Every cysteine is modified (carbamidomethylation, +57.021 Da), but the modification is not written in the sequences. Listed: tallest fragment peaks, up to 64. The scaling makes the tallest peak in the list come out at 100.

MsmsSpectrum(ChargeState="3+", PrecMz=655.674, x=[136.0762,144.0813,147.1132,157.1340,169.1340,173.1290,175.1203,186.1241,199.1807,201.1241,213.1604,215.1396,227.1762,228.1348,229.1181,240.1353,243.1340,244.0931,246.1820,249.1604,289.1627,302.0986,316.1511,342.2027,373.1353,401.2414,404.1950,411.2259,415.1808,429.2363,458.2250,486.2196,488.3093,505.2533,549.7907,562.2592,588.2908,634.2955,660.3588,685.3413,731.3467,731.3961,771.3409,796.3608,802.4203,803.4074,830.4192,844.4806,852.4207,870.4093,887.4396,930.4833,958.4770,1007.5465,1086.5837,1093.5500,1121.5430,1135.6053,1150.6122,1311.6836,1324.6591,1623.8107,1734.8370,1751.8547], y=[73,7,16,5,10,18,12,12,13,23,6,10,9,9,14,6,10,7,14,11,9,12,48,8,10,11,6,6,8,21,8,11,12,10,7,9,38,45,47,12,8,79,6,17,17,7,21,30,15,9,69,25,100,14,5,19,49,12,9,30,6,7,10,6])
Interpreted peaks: y1 +K at 147.1132, y2 +V at 246.1820, y4 +EI at 488.3093, y6 +GD at 660.3588, y7 +A at 731.3961, y8 +L at 844.4806, y9 +Y at 1007.5465, y11 +GA at 1135.6053, b4 at 505.2533, b5 +T[+27.9949] at 634.2955, b6 +P at 731.3467, b7 +V at 830.4192, b8 +G at 887.4396, b9 +A at 958.4770, b10 +Y at 1121.5430, y15-H2O++ at 803.4074, b8-NH3 at 870.4093, a7 at 802.4203, a9 at 930.4833, a10 at 1093.5500, internal IV at 213.1604, internal EI-CO at 215.1396, internal VGA at 228.1348, internal EI at 243.1340, internal AGD at 244.0931, internal GDE at 302.0986, internal EIV at 342.2027, internal AGDE at 373.1353, internal GDEI at 415.1808, Y immonium at 136.0762
Candidate: RGQYT[+27.9949]PVGAYLAGDEIVK (confidence 85%)
Modified residues: formylation on T5
Elemental formula: C88H137N23O28
Monoisotopic mass: 1964.0003 Da
Cleavages seen: 12 of 17
Measured neutral mass: 1964.000 Da
Residues whose order the peaks leave open: R1-Y4, G13-D14, E15-I16

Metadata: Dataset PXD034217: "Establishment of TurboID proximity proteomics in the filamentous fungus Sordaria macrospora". Sample: Sordaria macrospora. The sample: material: mycelium; medium: Sordaria Westergaard's medium with 50 nM biotin and 40 mg/L arginine; time: 4 days growth; treatment: biotin boost 10 µM, 30 min; extract: biotin affinity purification (Strep-Tactin). The enzyme used for digestion was trypsin. The peptides were measured on Q Exactive HF. Processing: isotope clusters collapsed and converted to charge 1; other peaks left as measured.